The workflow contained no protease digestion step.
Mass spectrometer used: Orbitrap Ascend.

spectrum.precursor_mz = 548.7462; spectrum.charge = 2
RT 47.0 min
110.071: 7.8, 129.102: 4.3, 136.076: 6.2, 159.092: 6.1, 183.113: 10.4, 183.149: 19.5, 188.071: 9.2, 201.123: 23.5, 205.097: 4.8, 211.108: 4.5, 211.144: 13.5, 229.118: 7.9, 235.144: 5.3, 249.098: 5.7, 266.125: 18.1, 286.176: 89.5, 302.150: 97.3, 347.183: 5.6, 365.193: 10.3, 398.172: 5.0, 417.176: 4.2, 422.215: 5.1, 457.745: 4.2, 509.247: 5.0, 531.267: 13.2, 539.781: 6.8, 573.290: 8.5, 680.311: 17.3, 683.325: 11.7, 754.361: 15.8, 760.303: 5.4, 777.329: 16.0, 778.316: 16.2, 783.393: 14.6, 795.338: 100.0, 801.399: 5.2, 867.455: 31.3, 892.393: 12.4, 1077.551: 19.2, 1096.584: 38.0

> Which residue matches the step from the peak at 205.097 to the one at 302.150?
Here the gap is 97.053, a match for proline (P) with its residue mass of 97.053.

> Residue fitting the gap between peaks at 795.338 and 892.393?
Gap of 97.055 observed, consistent with residue mass 97.053 for proline (P).

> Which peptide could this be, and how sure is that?
HQVGSGNDPW, 0.99

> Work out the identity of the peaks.
205.097  y1
302.150  y2
417.176  y3
266.125  b2
365.193  b3
422.215  b4
509.247  b5
680.311  b7
795.338  b8
398.172  b8²⁺
892.393  b9
249.098  b2-NH3
347.183  b3-H2O
777.329  b8-H2O
778.316  b8-NH3
110.071  Imm-H
159.092  Imm-W

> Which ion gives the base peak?
It is b8 at m/z 795.338: the first 8 residues (HQVGSGND), charge 1+.

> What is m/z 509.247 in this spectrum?
m/z: 509.247 | Ion: b5 | Description: the first 5 residues (HQVGS), charge 1+

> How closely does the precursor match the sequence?
Calc. m/z 548.7440, error +4.1 ppm.